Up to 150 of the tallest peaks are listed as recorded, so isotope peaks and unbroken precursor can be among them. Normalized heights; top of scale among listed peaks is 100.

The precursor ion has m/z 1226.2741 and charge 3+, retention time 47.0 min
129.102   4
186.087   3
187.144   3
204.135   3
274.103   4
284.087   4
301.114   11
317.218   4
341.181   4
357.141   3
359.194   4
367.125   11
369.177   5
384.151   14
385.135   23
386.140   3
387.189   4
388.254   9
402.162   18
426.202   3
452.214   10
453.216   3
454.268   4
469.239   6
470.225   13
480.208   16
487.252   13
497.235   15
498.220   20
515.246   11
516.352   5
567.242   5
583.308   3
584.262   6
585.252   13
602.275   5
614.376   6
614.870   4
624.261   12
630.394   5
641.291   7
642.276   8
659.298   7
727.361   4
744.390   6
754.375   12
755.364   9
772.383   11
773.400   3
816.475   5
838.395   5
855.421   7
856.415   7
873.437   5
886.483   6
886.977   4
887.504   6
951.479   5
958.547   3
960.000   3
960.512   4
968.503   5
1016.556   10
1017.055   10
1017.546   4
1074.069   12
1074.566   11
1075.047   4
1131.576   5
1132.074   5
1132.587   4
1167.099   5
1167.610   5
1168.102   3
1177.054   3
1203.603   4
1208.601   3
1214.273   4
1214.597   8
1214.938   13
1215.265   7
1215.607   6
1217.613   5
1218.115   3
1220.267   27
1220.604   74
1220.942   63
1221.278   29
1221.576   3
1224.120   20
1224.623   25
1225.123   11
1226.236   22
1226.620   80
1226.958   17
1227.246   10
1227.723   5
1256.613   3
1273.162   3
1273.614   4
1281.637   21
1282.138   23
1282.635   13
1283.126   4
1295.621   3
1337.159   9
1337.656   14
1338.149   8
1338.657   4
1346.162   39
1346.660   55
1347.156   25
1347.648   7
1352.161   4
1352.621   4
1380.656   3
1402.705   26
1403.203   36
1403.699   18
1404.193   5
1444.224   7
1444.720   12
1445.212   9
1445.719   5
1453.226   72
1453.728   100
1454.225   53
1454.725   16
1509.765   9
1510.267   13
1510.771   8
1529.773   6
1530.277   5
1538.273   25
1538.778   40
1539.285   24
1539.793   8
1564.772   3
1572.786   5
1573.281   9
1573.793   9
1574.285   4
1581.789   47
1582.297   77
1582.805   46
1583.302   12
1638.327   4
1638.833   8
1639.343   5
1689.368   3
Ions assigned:
1453.73,y26^2 isotope
1582.30,y29^2 isotope
1220.60,precursor-17^3
1453.23,y26^2
1220.94,precursor-17^3 isotope
1346.66,y24^2 isotope
1454.23,y26^2 2nd isotope
1581.79,y29^2
1582.81,y29^2 2nd isotope
1538.78,y28^2 isotope
1346.16,y24^2
1403.20,y25^2 isotope
1221.28,precursor-17^3 2nd isotope
1220.27,precursor-18^3
1402.71,y25^2
1538.27,y28^2
1224.62,y22^2 isotope
1347.16,y24^2 2nd isotope
1539.29,y28^2 2nd isotope
1282.14,y23^2 isotope
385.14,b4-17
1281.64,y23^2
1224.12,y22^2
498.22,b5-17
1403.70,y25^2 2nd isotope
402.16,b4
1454.73,y26^2 3rd isotope
497.24,b5-18
1337.66,y24-18^2 isotope
384.15,b4-18
1510.27,y27^2 isotope
1282.64,y23^2 2nd isotope
487.25,a5
585.25,b6-17
1444.72,y26-18^2 isotope
1074.07,y19^2
754.38,b8-18
1583.30,y29^2 3rd isotope
1225.12,y22^2 2nd isotope
515.25,b5
1074.57,y19^2 isotope
301.11,b3
772.38,b8
1016.56,y18^2
1017.06,y18^2 isotope
1445.21,y26-18^2 2nd isotope
755.36,b8-17
1509.77,y27^2
1573.28,y29-18^2 isotope
1337.16,y24-18^2
388.25,y4
1573.79,y29-18^2 2nd isotope
1638.83,y30^2 isotope
1338.15,y24-18^2 2nd isotope
1510.77,y27^2 2nd isotope
642.28,b7-17
1539.79,y28^2 3rd isotope
1444.22,y26-18^2
641.29,b7-18
659.30,b7
855.42,b9-18
1347.65,y24^2 3rd isotope
887.50,y8
584.26,b6-18
886.48,y16^2
1529.77,y28-17^2
614.38,y11^2
744.39,a8
1572.79,y29-18^2
630.39,y6
1167.61,y21^2 isotope
602.28,b6
1445.72,y26-18^2 3rd isotope
873.44,b9
968.50,b10-18
1530.28,y28-17^2 isotope
1167.10,y21^2
1131.58,y20^2
1132.07,y20^2 isotope
816.48,y7
1639.34,y30^2 2nd isotope
516.35,y5
1404.19,y25^2 3rd isotope
359.19,internal TISG
1638.33,y30^2
317.22,y3
387.19,internal GDTI
1283.13,y23^2 3rd isotope
129.10,y1-18
886.98,y16^2 isotope
1574.29,y29-18^2 3rd isotope
274.10,internal GDT
1338.66,y24-18^2 3rd isotope
284.09,b3-17
1168.10,y21^2 2nd isotope
186.09,b2
958.55,y9
960.00,y17^2
386.14,b4-17 isotope
204.14,y2
Call: QGDTISGITIEDNADDLFTEQADRIAAWNKALGK
Est. probability: 99%
Modified residues: none | Calculated monoisotopic mass: 3675.8016 Da | Precursor error: -0.3 ppm | Matched intensity: 81% | Protein match: Peptidyl-prolyl cis-trans isomerase (Amuc_1026, B2UQW7) | Residues: 134-167 | Order not shown by the fragments: Q1-G2, T19-D23, R24-I25, G33-K34

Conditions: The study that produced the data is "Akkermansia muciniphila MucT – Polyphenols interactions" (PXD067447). The sample under study is from Akkermansia muciniphila ATCC BAA-835. The sample: strain: MucT (ATCC BAA-835); material: cells; medium: basal medium; treatment: vehicle control; time: 21 h. The digesting enzyme was trypsin. The measurements used Orbitrap Exploris 480 as the mass spectrometer and HCD for fragmentation.